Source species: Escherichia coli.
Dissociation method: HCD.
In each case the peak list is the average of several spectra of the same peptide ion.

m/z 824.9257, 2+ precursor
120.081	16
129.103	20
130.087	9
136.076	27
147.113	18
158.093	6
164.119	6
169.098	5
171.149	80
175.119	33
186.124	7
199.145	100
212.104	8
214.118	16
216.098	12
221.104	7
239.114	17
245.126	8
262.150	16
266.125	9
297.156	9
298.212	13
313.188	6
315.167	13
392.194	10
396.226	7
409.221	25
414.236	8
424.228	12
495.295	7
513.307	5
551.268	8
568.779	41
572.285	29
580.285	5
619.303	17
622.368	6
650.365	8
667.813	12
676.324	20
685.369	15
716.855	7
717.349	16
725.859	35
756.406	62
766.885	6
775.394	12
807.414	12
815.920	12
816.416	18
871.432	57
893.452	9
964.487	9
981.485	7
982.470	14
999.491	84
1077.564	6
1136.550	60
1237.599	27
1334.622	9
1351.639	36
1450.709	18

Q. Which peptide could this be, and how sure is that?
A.
#1 VVVNTHQDALYFSR - 0.99

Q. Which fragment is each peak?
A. Imm-F (120.081) | Imm-Y (136.076) | y1-17 (158.093) | a2 (171.149) | y1 (175.119) | int(VN-28) (186.124) | b2 (199.145) | int(VN) (214.118) | int(NT) (216.098) | int(TH-18) (221.104) | int(TH) (239.114) | y2-17 (245.126) | y2 (262.150) | int(HQ) (266.125) | int(VNT-18) (297.156) | b3 (298.212) | int(VVN) (313.188) | int(VNT) (315.167) | y3-17 (392.194) | y3 (409.221) | int(VVNT) (414.236) | int(LYF) (424.228) | b5-18 (495.295) | b5 (513.307) | y9^2+ (568.779) | y4 (572.285) | y10^2+ (619.303) | a6 (622.368) | b6 (650.365) | y11-17^2+ (667.813) | y11^2+ (676.324) | y5 (685.369) | y12-18^2+ (716.855) | y12-17^2+ (717.349) | y12^2+ (725.859) | y6 (756.406) | y13-17^2+ (766.885) | y13^2+ (775.394) | prec-18^2+ (815.920) | prec-17^2+ (816.416) | y7 (871.432) | b8 (893.452) | b9 (964.487) | y8-18 (981.485) | y8-17 (982.470) | y8 (999.491) | b10 (1077.564) | y9 (1136.550) | y10 (1237.599) | y11-17 (1334.622) | y11 (1351.639) | y12 (1450.709)

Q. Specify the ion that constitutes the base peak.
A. The peak at m/z 199.145 is assigned to b2, which represents the first 2 residues (VV), charge 1+.

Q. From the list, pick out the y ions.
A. y1, y2, y3, y4, y5, y6, y7, y8, y9, y10, y11, y12 and y13.

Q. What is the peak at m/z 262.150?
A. Peak m/z 262.150 -> y2: the last 2 residues (SR), charge 1+.

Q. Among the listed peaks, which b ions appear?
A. b2, b3, b5, b6, b8, b9 and b10.